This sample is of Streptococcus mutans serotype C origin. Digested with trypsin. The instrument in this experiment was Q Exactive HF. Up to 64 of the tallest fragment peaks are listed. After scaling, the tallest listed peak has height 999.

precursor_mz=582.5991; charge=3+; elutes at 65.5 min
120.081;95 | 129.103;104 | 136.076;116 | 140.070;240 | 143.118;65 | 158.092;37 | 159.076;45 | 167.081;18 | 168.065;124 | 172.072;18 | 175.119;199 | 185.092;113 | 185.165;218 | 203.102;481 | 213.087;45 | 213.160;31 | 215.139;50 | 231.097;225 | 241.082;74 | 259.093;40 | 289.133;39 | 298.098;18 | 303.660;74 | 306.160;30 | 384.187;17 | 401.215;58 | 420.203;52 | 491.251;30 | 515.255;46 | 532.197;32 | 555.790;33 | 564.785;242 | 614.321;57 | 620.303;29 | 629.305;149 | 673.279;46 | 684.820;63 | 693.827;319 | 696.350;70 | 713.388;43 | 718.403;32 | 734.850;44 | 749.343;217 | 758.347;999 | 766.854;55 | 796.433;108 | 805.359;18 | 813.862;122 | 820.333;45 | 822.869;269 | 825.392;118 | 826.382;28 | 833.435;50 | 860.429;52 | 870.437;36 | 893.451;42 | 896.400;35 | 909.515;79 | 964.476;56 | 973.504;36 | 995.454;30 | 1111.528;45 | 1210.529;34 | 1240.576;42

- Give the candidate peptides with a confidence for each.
  TEEEEFREIYNMR
Assignment confidence: confident, 99%
Alternative assignments: none close

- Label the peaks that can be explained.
  758.347 y11(2+)
203.102 a2
693.827 y10(2+)
822.869 y12(2+)
564.785 y8(2+)
231.097 b2
749.343 y11-H2O(2+)
175.119 y1
629.305 y9(2+)
813.862 y12-H2O(2+)
825.392 y6
136.076 immonium Y
120.081 immonium F
241.082 int(EE-H2O)
696.350 y5
684.820 y10-H2O(2+)
964.476 y7-NH3
420.203 y3
1111.528 y8-NH3
213.087 b2-H2O
1240.576 y9-NH3
259.093 int(EE)
289.133 y2-NH3
158.092 y1-NH3
306.160 y2
491.251 y7(2+)
620.303 y9-H2O(2+)